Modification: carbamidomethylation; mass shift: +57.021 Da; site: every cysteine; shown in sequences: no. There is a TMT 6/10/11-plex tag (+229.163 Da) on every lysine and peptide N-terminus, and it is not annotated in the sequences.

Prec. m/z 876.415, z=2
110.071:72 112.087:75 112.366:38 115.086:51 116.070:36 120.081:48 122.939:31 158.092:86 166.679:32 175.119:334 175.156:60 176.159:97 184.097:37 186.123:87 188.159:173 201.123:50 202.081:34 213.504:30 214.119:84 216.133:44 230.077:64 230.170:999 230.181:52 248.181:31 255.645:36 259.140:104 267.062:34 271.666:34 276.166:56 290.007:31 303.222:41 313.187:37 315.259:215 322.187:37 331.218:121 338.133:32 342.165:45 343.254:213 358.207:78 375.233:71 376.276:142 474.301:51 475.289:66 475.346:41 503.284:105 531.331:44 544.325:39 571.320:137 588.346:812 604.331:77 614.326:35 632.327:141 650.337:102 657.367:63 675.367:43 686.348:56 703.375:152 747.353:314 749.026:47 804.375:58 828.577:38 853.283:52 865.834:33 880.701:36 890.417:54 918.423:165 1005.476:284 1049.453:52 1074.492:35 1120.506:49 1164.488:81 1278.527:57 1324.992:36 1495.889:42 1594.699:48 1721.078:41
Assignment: LCEN[+0.9840]GNMN[+0.9840]NVVTR
How sure: 99%
Modified residues: deamidation on N4 and deamidation on N8
Cleavages seen: 12 of 12
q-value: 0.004
Protein's organism: Homo sapiens
Measured neutral mass: 1750.815 Da
Order not fixed by the main ion series: none
Matched peaks: 175.119 y1; 276.166 y2; 375.233 y3; 474.301 y4; 588.346 y5; 703.375 y6; 1005.476 y9; 1120.506 y10; 343.254 b1; 503.284 b2; 632.327 b3; 747.353 b4; 804.375 b5; 918.423 b6; 1049.453 b7; 1164.488 b8; 1278.527 b9; 158.092 y1-NH3; 259.140 y2-NH3; 358.207 y3-NH3; 571.320 y5-NH3; 686.348 y6-NH3; 315.259 a1; 475.289 a2; 604.331 a3; 890.417 a6; 186.123 NV-CO internal; 201.123 VT internal; 202.081 N[+0.9840]N-CO internal; 214.119 NV internal; 230.077 N[+0.9840]N internal; 313.187 NVV internal; 112.087 R-NH3 immonium; 230.170 whole tag

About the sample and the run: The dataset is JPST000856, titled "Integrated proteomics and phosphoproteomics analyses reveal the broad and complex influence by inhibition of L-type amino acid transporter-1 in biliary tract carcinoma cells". Sample organism: Homo sapiens. Sample details: strain: KKU-100; material: biliary tract cancer cells; extract: whole proteome. Protease: trypsin. Data acquired on Q Exactive.